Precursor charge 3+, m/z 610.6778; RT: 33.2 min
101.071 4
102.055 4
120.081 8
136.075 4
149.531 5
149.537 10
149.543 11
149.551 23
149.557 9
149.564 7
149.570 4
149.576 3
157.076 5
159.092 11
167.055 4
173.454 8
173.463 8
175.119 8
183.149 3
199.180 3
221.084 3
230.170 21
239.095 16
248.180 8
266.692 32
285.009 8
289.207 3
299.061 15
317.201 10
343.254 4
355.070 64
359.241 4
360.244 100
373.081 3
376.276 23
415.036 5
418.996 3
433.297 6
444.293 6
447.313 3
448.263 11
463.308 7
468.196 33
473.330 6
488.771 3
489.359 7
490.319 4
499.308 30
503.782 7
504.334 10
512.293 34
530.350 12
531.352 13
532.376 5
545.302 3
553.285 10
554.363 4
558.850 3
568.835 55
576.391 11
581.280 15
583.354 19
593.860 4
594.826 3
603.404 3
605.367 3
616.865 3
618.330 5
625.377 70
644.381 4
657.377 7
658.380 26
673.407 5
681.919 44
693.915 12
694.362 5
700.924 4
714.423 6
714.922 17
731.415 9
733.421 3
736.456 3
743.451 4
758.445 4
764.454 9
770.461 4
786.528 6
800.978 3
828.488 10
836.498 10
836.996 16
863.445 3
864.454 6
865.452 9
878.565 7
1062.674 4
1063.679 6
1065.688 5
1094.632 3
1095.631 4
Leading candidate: (tmt)-SC(triox)LLLQFTDK(tmt)R
Est. probability: 90%
Calculated monoisotopic mass: 1829.0123 Da
Share of listed intensity explained: 34%
Backbone bonds with an ion: 8 of 10
Observed mass: 1829.012 Da
What each peak is: 625.377 -> y8++; 568.835 -> y7++; 681.919 -> y9++; 512.293 -> y6++; 468.196 -> b2; 266.692 -> y2++; 230.170 -> tag ion; 581.280 -> b3; 448.263 -> y5++; 553.285 -> a3; 317.201 -> b1; 175.119 -> y1; 120.081 -> Imm-F; 503.782 -> y6-NH3++; 694.362 -> b4; 673.407 -> y9-NH3++; 532.376 -> y2; 101.071 -> Imm-Q; 616.865 -> y8-NH3++; 289.207 -> a1

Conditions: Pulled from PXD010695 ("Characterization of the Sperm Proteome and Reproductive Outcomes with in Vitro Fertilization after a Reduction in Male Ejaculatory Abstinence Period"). organism=Homo sapiens. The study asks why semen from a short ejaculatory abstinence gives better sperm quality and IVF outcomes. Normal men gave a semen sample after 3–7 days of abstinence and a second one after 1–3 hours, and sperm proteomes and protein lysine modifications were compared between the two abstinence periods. Sample details: material: sperm from semen; clinical group: normal. Peptides were generated by digestion with trypsin. Fragmentation: HCD; instrument: Orbitrap Fusion.